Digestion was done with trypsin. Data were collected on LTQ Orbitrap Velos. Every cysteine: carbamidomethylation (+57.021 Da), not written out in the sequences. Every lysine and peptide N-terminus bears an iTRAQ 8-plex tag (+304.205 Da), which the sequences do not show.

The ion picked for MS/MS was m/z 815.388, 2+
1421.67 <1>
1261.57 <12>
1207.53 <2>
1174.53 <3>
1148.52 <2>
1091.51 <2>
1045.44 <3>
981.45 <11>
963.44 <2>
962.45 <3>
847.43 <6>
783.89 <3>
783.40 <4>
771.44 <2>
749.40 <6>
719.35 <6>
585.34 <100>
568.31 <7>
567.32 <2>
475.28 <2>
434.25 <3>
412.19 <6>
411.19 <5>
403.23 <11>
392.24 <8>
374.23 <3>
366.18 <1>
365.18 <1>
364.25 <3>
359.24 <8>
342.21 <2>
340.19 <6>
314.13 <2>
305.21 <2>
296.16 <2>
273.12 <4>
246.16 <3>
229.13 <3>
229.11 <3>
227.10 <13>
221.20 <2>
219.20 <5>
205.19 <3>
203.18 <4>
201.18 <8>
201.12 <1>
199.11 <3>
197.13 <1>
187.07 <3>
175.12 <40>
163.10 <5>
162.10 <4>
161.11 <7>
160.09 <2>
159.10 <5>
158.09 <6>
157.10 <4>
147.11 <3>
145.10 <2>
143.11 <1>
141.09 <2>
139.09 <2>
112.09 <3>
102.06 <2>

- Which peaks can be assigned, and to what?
  102.06 -> immonium E | 112.09 -> immonium R-NH3 | 158.09 -> y1-NH3+ | 175.12 -> y1+ | 199.11 -> int. PE-CO | 227.10 -> int. PE | 229.13 -> y2-NH3+ | 246.16 -> y2+ | 305.21 -> tag ion | 340.19 -> int. PEI | 342.21 -> y3-NH3+ | 359.24 -> y3+ | 364.25 -> a1+ | 392.24 -> b1+ | 475.28 -> b2-CH4SO+ | 567.32 -> y5-H2O+ | 568.31 -> y5-NH3+ | 585.34 -> y5+ | 719.35 -> b4-CH4SO+ | 847.43 -> y7+ | 962.45 -> y8+ | 981.45 -> b6-CH4SO+ | 1045.44 -> b6+ | 1091.51 -> y9+ | 1174.53 -> y10-CH4SO+

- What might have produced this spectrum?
  SM[+15.9949]EDFDPEIAR, very strong, 99%

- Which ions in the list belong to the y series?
  y1, y2, y3, y5, y7, y8 and y9.

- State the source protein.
  Serine hydroxymethyltransferase (PTTT1_LOCUS2029, A0A8J9X0T2), residues 12 to 22.

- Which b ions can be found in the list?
  b1 and b6.

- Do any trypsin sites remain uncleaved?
  Missed sites: 0.